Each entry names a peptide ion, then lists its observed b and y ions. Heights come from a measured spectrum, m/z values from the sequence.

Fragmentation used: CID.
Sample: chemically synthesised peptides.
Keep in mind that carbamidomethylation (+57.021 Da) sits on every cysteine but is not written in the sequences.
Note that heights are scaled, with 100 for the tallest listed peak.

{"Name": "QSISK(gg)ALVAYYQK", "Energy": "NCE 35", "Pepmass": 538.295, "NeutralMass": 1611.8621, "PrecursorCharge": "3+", "mz_array": [216.098,275.171,301.153,329.182,336.671,365.198,386.205,416.214,421.740,438.235,442.747,471.274,478.266,506.793,588.325,599.335,601.298,642.851,658.352,669.856,672.335,699.393,729.389,733.886,742.909,771.404,842.473,884.488,941.541,955.525], "intensity_array": [2,2,2,4,5,3,20,5,37,21,13,41,2,22,7,5,67,5,4,4,100,6,6,9,7,75,8,7,1,1], "ann": ["b2","y2","y4(2+)","b3","y5(2+)","b6(2+)","y6(2+)","b4","b7(2+)","y3","y7(2+)","b8(2+)","y8(2+)","b9(2+)","b10(2+)","y9(2+)","y4","y10(2+)","b5","b11(2+)","y5","y11(2+)","b6","b12(2+)","y12(2+)","y6","b7","y7","b8","y8"]}

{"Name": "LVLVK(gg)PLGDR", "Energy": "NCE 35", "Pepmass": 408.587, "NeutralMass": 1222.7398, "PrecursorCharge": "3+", "mz_array": [213.160,279.156,326.244,334.229,347.167,400.225,425.312,449.759,460.251,506.301,555.835,557.304,667.450], "intensity_array": [15,10,3,9,4,8,4,9,1,100,2,13,3], "ann": ["b2","y5(2+)","b3","b5(2+)","y3","y6(2+)","b4","y7(2+)","y4","y8(2+)","y9(2+)","y5","b5"]}

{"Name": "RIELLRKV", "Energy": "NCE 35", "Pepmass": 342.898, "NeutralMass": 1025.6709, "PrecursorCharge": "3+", "mz_array": [118.086,200.121,246.181,256.663,258.187,270.192,314.729,391.256,399.235,402.282,435.792,455.303,512.319,515.366,628.450], "intensity_array": [4,3,3,2,7,18,100,13,72,15,2,82,17,21,5], "ann": ["y1","b3(2+)","y2","b4(2+)","y4(2+)","b2","y5(2+)","b6(2+)","b3","y3","y7(2+)","b7(2+)","b4","y4","y5"]}

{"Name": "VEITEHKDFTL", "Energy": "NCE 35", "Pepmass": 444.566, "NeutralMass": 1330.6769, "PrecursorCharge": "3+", "mz_array": [132.102,229.118,342.202,355.179,380.703,495.748,552.290,600.798,616.812,623.340], "intensity_array": [2,23,1,1,3,12,100,13,40,1], "ann": ["y1","b2","b3","b6(2+)","y6(2+)","y8(2+)","y9(2+)","b10(2+)","y10(2+)","y5"]}

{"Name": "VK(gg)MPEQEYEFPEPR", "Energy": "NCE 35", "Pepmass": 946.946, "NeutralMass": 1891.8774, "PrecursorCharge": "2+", "mz_array": [272.172,342.214,401.214,473.254,498.267,645.336,699.349,710.823,774.378,776.343,811.364,827.408,897.412,937.441,956.451,1066.484,1119.514,1194.543,1248.557,1323.585,1395.625,1420.638,1551.678,1621.720], "intensity_array": [5,10,2,35,23,32,3,2,9,20,1,4,7,13,2,6,5,6,20,2,25,100,48,9], "ann": ["y2","b2","y3","b3","y4","y5","b5","y11(2+)","y6","y12(2+)","b12(2+)","b6","y13(2+)","y7","b7","y8","b8","y9","b9","y10","b10","y11","y12","b12"]}

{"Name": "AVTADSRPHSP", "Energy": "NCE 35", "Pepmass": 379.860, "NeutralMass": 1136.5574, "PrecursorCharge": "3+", "mz_array": [171.113,340.677,343.198,351.182,398.191,433.709,458.225,468.238,484.233,511.754,533.767], "intensity_array": [12,22,1,1,2,5,3,1,100,2,2], "ann": ["b2","y6(2+)","b4","b7(2+)","y7(2+)","y8(2+)","b5","b9(2+)","y9(2+)","b10(2+)","y10(2+)"]}

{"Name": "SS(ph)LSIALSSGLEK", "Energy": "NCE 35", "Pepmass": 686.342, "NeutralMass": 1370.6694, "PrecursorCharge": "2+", "mz_array": [255.038,276.155,310.666,367.208,368.122,389.239,446.261,455.154,502.785,533.293,559.327,568.238,620.325,639.275,733.409,752.359,804.446,839.391,917.530,926.423,983.445,1004.562,1096.529,1117.646,1225.571], "intensity_array": [1,5,1,1,3,6,20,5,1,30,3,4,90,5,52,5,100,2,21,1,1,19,2,4,4], "ann": ["b2","y2","y6(2+)","y7(2+)","b3","y3","y4","b4","y10(2+)","y5","y11(2+)","b5","y6","b6","y7","b7","y8","b8","y9","b9","b10","y10","b11","y11","b12"]}